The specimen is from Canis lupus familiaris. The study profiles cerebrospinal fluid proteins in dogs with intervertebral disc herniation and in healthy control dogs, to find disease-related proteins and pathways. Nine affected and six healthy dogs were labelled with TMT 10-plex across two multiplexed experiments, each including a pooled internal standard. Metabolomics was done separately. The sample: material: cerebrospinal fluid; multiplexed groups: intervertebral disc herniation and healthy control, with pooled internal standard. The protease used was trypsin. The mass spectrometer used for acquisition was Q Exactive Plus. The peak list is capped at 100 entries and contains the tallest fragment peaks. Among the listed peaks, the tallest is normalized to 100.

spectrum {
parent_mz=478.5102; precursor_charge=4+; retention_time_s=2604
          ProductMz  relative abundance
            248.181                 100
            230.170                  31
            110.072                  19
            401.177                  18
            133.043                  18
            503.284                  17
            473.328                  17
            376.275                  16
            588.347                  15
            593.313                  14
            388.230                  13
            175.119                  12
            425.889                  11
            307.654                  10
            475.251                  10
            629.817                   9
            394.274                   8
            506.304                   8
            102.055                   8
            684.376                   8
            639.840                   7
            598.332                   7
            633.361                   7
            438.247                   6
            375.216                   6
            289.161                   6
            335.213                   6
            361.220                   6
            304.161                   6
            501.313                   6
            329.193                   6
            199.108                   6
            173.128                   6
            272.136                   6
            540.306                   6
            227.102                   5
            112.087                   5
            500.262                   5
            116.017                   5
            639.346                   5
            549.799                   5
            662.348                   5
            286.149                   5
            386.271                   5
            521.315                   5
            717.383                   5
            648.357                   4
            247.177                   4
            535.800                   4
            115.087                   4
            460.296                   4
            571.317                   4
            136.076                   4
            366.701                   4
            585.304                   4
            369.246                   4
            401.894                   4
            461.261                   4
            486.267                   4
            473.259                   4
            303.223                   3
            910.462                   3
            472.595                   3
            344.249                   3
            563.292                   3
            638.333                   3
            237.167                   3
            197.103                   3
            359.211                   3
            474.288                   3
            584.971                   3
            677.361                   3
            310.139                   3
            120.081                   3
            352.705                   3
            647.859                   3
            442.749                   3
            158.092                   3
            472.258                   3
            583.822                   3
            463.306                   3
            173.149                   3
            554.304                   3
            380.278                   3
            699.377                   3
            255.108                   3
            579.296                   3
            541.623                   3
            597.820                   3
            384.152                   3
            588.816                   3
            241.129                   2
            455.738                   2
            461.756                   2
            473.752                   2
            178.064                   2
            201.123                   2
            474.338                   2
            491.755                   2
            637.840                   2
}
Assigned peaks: 175.119 y1 | 289.161 y2 | 388.230 y3 | 501.313 y4 | 588.347 y5 | 717.383 y6 | 394.274 b3++ | 474.288 b4++ | 554.304 b5++ | 597.820 b6++ | 662.348 b7++ | 158.092 y1-NH3 | 272.136 y2-NH3 | 571.317 y5-NH3 | 699.377 y6-H2O | 588.816 b6-H2O++ | 102.055 imm E | 112.087 imm R-NH3 | 133.043 imm C(cam) | 230.170 cleaved tag
Peptide call: (+229.16)-VTK(+229.16)C(+57.02)C(+57.02)SESLVNR (90%)
Mods: a TMT 6/10/11-plex tag on the N-terminus, a TMT 6/10/11-plex tag on K3, carbamidomethylation on C4 and carbamidomethylation on C5; Calculated mass: 1910.0119 Da; Error: -0.1 ppm; Explained intensity: 23%; Bond coverage: 9 of 11; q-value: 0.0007; From protein: Albumin (ALB, P49822); Species: Canis lupus